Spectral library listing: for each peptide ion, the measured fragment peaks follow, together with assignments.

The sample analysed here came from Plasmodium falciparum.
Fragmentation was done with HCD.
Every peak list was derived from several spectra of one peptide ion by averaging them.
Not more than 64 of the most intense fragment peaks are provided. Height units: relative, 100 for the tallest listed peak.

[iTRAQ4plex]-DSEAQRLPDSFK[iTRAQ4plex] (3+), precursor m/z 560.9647
1012.468, 7
897.440, 8
814.379, 6 b6-NH3
769.866, 15
769.376, 20
768.892, 22
747.399, 5
745.389, 6
737.395, 21 y5
730.373, 9
719.390, 4 y5-H2O
711.377, 14 y11++
695.828, 8
681.368, 6
675.305, 6 b5
672.874, 4
646.354, 10
640.343, 15 y4
638.317, 19
634.348, 8
628.341, 9
623.276, 9
617.323, 8
603.342, 13 y9++
578.789, 100 b9++
578.287, 9
577.785, 6
566.807, 4
554.960, 11 precursor-H2O+++
552.794, 4
550.296, 11
547.245, 9 b4
543.269, 13
542.794, 5
539.966, 24
539.296, 6
534.299, 4
530.280, 17
525.315, 90 y3
523.309, 6
521.276, 8 b8++
515.273, 10
513.280, 4
504.276, 4
481.769, 7
476.210, 11 b3
472.749, 6 b7++
458.752, 6
444.755, 4
439.258, 4
438.284, 8 y2
416.207, 16 b6++
407.204, 5 b6-H2O++
404.300, 5
402.246, 16
362.253, 5
348.236, 15
344.198, 4
291.215, 41 y1
263.114, 8
260.137, 4 b1
235.119, 15
175.119, 5
145.108, 10 whole tag
Reliability: 99%

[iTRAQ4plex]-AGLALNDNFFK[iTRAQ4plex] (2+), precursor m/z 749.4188
1353.729, 13
1283.694, 6
1112.587, 15 y8
1041.550, 14 y7
928.465, 20 y6
913.489, 11 b8
911.440, 5 y6-NH3
814.424, 16 y5
799.445, 17 b7
740.909, 10 precursor-NH3++
699.396, 42 y4
684.419, 11 b6
682.370, 7 y4-NH3
585.353, 30 y3
570.375, 21 b5
542.380, 7 a5
457.290, 94 b4
455.286, 4
438.284, 64 y2
429.295, 9 a4
386.253, 89 b3
384.250, 3
358.258, 80 a3
357.258, 3
344.121, 5 internal-NDN
301.200, 4
291.215, 100 y1
289.212, 4
273.168, 29 b2
262.119, 3 internal-NF
246.193, 4
242.150, 6 internal-GLA
234.124, 3 internal-NF-CO
230.199, 3
230.077, 8 internal-ND
228.182, 10
228.135, 4 internal-LN
216.146, 19 b1
197.129, 3
188.151, 18 a1
185.129, 3 internal-LA
183.150, 4
183.113, 2
175.119, 9
171.113, 3 internal-GL
157.134, 3 internal-LA-CO
145.108, 42 whole tag
143.118, 3 internal-GL-CO
143.109, 2
143.103, 2
136.076, 14
129.103, 8
110.072, 19
Reliability: 99%

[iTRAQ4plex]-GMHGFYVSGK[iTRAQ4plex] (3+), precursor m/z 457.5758
768.450, 6
697.406, 8 y5
690.335, 4
680.391, 5
674.325, 18 b5
646.331, 17 a5
591.266, 5
543.331, 36
534.341, 27 y4
527.256, 44 b4
524.251, 9
515.336, 8
506.240, 7
470.234, 13 b3
462.223, 5
454.756, 8
442.239, 13 a3
440.302, 10
435.272, 100 y3
430.317, 15
430.246, 33
414.286, 12
412.307, 5
405.201, 10
402.250, 24
390.234, 5
386.291, 17
373.174, 5
348.239, 42 y2
345.228, 69
340.699, 26
337.666, 23 b5++
333.174, 17 b2
327.217, 51
326.701, 7
323.669, 74
317.161, 9
305.179, 8 a2
301.201, 16
291.217, 69 y1
283.146, 5
264.131, 74 b4++
262.142, 16
260.138, 5
250.134, 17
244.179, 20
235.620, 72 b3++
235.146, 11
229.120, 6
228.184, 9
226.120, 5
221.623, 37
216.183, 7
202.132, 7 b1
177.103, 9
163.120, 4
147.114, 13
145.109, 48 whole tag
136.076, 92 Imm-Y
130.087, 15
129.103, 18
110.072, 90 Imm-H
102.092, 5
102.055, 9
Reliability: 99%